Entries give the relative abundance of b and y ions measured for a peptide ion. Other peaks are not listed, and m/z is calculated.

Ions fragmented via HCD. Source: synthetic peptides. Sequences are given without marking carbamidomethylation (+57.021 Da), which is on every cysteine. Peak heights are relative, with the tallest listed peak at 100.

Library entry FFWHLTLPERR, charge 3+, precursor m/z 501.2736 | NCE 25
166.114 4 y_2^2+
175.119 3 y_1
279.161 3 y_4^2+
295.144 10 b_2
331.220 2 y_2
386.227 4 y_6^2+
442.769 14 y_7^2+
481.223 1 b_3
511.299 40 y_8^2+
557.315 2 y_4
604.338 100 y_9^2+
618.282 2 b_4
677.873 21 y_10^2+
731.366 1 b_5

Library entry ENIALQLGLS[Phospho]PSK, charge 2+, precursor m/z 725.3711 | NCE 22
147.113 9 y_1
244.093 58 b_2
331.198 34 y_3
357.177 42 b_3
428.214 45 b_4
498.196 48 y_4
511.768 4 y_9^2+
541.298 32 b_5
547.286 5 y_10^2+
603.828 19 y_11^2+
611.280 13 y_5
668.302 95 y_6
669.357 18 b_6
781.386 74 y_7
782.441 32 b_7
839.462 6 b_8
909.444 29 y_8
952.546 14 b_9
1022.528 100 y_9
1093.565 100 y_10
1206.649 20 y_11

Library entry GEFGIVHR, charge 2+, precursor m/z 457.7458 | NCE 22
175.119 9 y_1
187.071 24 b_2
262.669 2 y_4^2+
291.180 7 y_5^2+
312.178 14 y_2
334.140 7 b_3
364.714 100 y_6^2+
391.161 10 b_4
411.246 38 y_3
429.235 5 y_7^2+
504.245 7 b_5
524.330 12 y_4
581.352 49 y_5
603.314 2 b_6
728.420 35 y_6
740.373 5 b_7

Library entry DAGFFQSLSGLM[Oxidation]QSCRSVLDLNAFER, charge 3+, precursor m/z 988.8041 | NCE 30
175.119 21 y_1
187.071 19 b_2
244.093 75 b_3
391.161 50 b_4
538.230 17 b_5
636.310 4 y_5
666.288 4 b_6
740.372 6 y_12^2+
749.394 50 y_6
783.888 15 y_13^2+
847.918 12 y_14^2+
864.421 19 y_7
866.404 6 b_8
921.435 19 y_15^2+
977.505 17 y_8
977.977 6 y_16^2+
1006.488 56 y_17^2+
1050.004 77 y_18^2+
1050.996 62 b_19^2+
1106.546 50 y_19^2+
1150.062 100 y_20^2+
1214.091 54 y_21^2+
1287.626 40 y_22^2+

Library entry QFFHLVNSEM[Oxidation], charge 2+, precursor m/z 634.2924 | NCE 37
166.053 100 y_1
276.134 6 b_2
295.096 5 y_2
382.128 5 y_3
423.203 7 b_3
496.171 2 y_4
560.262 15 b_4
673.346 16 b_5
772.414 7 b_6
886.457 3 b_7
973.489 1 b_8

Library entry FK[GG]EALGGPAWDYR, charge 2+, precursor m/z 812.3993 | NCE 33
175.119 13 y_1
338.182 58 y_2
390.214 13 b_2
453.209 10 y_3
519.256 18 b_3
590.293 8 b_4
639.289 6 y_4
703.377 10 b_5
807.378 17 y_6
817.420 3 b_7
864.400 25 y_7
921.421 100 y_8
985.510 3 b_9
1034.505 43 y_9
1105.542 56 y_10
1234.585 78 y_11

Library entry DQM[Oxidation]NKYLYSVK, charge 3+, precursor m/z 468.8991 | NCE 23
147.113 12 y_1
244.093 24 b_2
246.181 4 y_2
248.642 12 y_4^2+
305.184 10 y_5^2+
317.137 6 b_5^2+
333.213 20 y_3
386.716 8 y_6^2+
391.128 4 b_3
398.668 14 b_6^2+
450.763 8 y_7^2+
455.210 12 b_7^2+
496.277 100 y_4
505.171 4 b_4
507.785 18 y_8^2+
536.742 2 b_8^2+
581.302 86 y_9^2+
609.361 43 y_5
633.266 14 b_5
645.332 4 y_10^2+
772.424 14 y_6
796.329 24 b_6
909.413 4 b_7

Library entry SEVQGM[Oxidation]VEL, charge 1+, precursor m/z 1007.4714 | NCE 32
217.082 100 b_2
261.145 9 y_2
316.150 63 b_3
360.213 30 y_3
444.209 25 b_4
501.230 60 b_5
507.248 13 y_4
564.270 12 y_5
648.266 71 b_6
692.328 19 y_6
747.334 23 b_7
791.397 5 y_7
876.377 9 b_8

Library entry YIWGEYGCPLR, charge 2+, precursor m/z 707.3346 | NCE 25
175.119 20 y_1
277.155 42 b_2
385.256 18 y_3
463.234 14 b_3
520.255 16 b_4
569.261 78 y_9^2+
602.308 21 y_5
765.371 30 y_6
894.414 16 y_7
951.435 73 y_8
1137.515 100 y_9

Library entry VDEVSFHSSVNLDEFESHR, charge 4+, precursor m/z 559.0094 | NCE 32
156.593 2 y_2^2+
175.119 33 y_1
200.109 5 y_3^2+
215.103 76 b_2
264.630 4 y_4^2+
312.178 14 y_2
338.164 25 y_5^2+
344.145 38 b_3
399.210 74 y_3
402.685 14 y_6^2+
451.206 3 b_8^2+
460.199 19 y_7^2+
494.722 3 b_9^2+
516.741 16 y_8^2+
519.574 9 y_13^3+
528.253 89 y_4
530.246 6 b_5
544.256 3 b_10^2+
568.597 4 y_14^3+
573.762 11 y_9^2+
597.608 17 y_15^3+
601.278 5 b_11^2+
623.297 5 y_10^2+
630.631 15 y_16^3+
657.820 2 b_12^2+
666.813 4 y_11^2+
673.645 9 y_17^3+
675.321 100 y_5
677.314 8 b_6
710.329 15 y_12^2+
711.987 22 y_18^3+
778.858 27 y_13^2+
779.855 12 b_14^2+
804.363 73 y_6
852.392 6 y_14^2+
853.389 5 b_15^2+
895.908 25 y_15^2+
919.390 96 y_7
945.442 12 y_16^2+
961.426 2 b_17^2+
988.437 29 b_9
1032.474 15 y_8
1087.505 6 b_10
1146.517 12 y_9
1201.548 4 b_11
1332.618 6 y_11
1419.650 7 y_12